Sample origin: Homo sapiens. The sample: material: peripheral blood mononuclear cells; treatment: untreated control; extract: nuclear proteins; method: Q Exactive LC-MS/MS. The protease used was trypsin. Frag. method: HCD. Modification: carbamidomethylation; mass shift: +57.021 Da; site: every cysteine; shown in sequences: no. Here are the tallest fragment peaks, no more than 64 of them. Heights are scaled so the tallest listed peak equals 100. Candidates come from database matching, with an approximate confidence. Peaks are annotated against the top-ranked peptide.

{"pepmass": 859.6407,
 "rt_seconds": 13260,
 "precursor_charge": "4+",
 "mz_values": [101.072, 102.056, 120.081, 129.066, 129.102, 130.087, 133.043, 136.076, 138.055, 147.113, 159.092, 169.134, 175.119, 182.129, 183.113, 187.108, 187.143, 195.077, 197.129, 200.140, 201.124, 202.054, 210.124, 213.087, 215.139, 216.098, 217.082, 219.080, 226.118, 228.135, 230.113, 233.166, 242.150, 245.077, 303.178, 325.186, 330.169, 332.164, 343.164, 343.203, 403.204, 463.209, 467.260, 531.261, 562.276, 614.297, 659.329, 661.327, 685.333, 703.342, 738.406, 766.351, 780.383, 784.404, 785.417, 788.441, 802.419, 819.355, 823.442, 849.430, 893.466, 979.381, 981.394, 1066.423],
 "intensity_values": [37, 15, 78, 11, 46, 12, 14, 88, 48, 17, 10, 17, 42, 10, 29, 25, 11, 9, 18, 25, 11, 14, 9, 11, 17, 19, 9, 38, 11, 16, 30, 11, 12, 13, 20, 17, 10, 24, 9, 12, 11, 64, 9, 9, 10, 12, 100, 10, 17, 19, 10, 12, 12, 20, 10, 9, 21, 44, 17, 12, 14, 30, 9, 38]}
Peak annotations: 175.119 = y(1) +R, 303.178 = y(2) +Q, 463.209 = y(3) +C, 562.276 = y(4) +V, 659.329 = y(5) +P, 330.169 = y(5)++, 819.355 = y(6) +C, 979.381 = y(7) +C, 1066.423 = y(8) +S, 219.080 = b(2) +AM[Oxidation], 332.164 = b(3) +L, 403.204 = b(4) +A, 531.261 = b(6) +GA, 703.342 = b(8) +TA, 802.419 = b(9) +V, 467.260 = b(6)-CH4SO, 614.297 = b(7)-H2O, 685.333 = b(8)-H2O, 784.404 = b(9)-H2O, 129.066 = internal AG, 169.134 = internal PV-CO, 187.143 = internal IT-CO, 197.129 = internal PV, 215.139 = internal IT, 216.098 = internal SQ, 217.082 = internal TD, 230.113 = internal TQ, 242.150 = internal QL, 245.077 = internal DE, 101.072 = Imm-Q, 102.056 = Imm-E, 120.081 = Imm-F, 133.043 = Imm-C(cam), 136.076 = Imm-Y
Proposed sequence: AM[Oxidation]LAGATAVYSQFITQLTDENQSCCPVCQR
Conf.: 90%
Mods: oxidation on M2; Calculated mass: 3434.5363 Da; Mass error: -0.8 ppm; Matched intensity: 67%; Backbone bonds with an ion: 14 of 29; Species: Homo sapiens; Order taken from the database: A1-M2, G5-A6, T7-A8, Y10-Q22